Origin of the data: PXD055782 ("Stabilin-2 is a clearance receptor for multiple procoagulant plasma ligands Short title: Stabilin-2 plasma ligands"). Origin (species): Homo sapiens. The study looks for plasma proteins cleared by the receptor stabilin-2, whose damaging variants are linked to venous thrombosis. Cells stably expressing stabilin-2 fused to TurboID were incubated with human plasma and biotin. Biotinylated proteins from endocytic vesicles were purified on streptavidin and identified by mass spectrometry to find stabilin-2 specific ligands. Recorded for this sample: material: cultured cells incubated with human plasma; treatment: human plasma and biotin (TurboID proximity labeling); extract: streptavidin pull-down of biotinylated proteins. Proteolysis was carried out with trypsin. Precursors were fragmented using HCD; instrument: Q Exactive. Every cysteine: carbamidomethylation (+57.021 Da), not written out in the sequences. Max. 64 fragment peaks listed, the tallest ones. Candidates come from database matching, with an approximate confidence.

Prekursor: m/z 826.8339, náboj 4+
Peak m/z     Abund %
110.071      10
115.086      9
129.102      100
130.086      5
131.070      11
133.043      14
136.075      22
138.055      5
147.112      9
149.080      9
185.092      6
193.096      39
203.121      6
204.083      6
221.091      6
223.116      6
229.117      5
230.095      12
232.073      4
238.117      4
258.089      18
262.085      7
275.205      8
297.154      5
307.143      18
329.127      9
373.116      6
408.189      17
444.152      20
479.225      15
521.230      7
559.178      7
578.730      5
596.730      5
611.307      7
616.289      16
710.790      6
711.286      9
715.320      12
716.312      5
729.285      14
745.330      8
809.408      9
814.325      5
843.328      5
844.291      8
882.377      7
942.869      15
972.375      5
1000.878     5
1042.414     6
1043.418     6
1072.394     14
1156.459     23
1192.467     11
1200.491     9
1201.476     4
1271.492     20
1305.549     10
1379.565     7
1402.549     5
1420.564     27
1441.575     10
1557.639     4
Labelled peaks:
- y1+, 147.112
- y2+, 307.143
- y3+, 408.189
- y4+, 479.225
- y5+, 616.289
- y6+, 745.330
- y7+, 882.377
- y8+, 1042.414
- y10+, 1156.459
- y10++, 578.730
- y11+, 1271.492
- y13+, 1441.575
- y15++, 814.325
- y17++, 942.869
- b2+, 221.091
- b5+, 521.230
- b7+, 715.320
- b11+, 1192.467
- b11++, 596.730
- b12+, 1305.549
- b13+, 1420.564
- b13++, 710.790
- y1-H2O+, 129.102
- y1-NH3+, 130.086
- b13-H2O+, 1402.549
- a2+, 193.096
- internal-ID, 229.117
- internal-PC-CO, 230.095
- internal-CA, 232.073
- internal-PC, 258.089
- internal-CT, 262.085
- internal-PCA, 329.127
- internal-DPC, 373.116
- internal-DPCA, 444.152
- Imm-H, 110.071
- Imm-C(cam), 133.043
- Imm-Y, 136.075
- b13++ iso1, 711.286
- y8+ iso1, 1043.418
Candidates, best first: {"GYKGDGHSCTEIDPCADGLN[+0.9840]GGCHEHATCK": 0.98}
PTMs: deamidation on N20
Theoretical neutral mass: 3303.3074 Da
Explained intensity: 76%
Organism: Homo sapiens
Measured neutral mass: 3303.306 Da
Residues the ladder does not order: G1-Y2, K3-D5, G6-H7, S8-E11, P14-C15, A16-D17, G18-L19